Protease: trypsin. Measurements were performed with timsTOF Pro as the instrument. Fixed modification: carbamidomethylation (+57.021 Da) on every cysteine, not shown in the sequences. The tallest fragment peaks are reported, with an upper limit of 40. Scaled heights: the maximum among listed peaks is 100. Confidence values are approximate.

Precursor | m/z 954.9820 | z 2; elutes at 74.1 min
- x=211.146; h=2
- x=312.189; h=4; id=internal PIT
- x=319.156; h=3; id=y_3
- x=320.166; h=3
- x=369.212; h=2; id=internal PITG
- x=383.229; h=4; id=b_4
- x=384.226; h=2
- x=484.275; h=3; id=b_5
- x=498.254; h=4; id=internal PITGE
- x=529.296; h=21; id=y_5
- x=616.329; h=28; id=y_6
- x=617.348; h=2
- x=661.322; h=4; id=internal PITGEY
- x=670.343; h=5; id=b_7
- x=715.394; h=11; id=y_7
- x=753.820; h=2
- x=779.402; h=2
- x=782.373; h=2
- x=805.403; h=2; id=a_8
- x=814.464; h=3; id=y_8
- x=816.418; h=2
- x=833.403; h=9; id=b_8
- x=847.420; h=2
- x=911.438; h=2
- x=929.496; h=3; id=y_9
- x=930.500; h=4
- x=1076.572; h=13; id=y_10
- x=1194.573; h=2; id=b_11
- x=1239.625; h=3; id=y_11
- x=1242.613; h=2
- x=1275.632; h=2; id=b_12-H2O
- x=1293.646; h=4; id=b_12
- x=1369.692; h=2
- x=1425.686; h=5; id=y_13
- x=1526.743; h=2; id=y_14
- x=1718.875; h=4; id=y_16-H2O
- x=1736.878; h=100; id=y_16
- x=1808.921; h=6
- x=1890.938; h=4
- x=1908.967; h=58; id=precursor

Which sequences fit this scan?
TAPITGEYFDVVSPIDGK (99%)

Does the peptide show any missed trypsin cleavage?
No missed cleavages.

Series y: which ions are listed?
y3, y5, y6, y7, y8, y9, y10, y11, y13, y14 and y16.

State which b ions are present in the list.
b4, b5, b7, b8, b11 and b12.

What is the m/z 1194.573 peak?
That's b_11 at m/z 1194.573, in other words the first 11 residues (TAPITGEYFDV), charge 1+.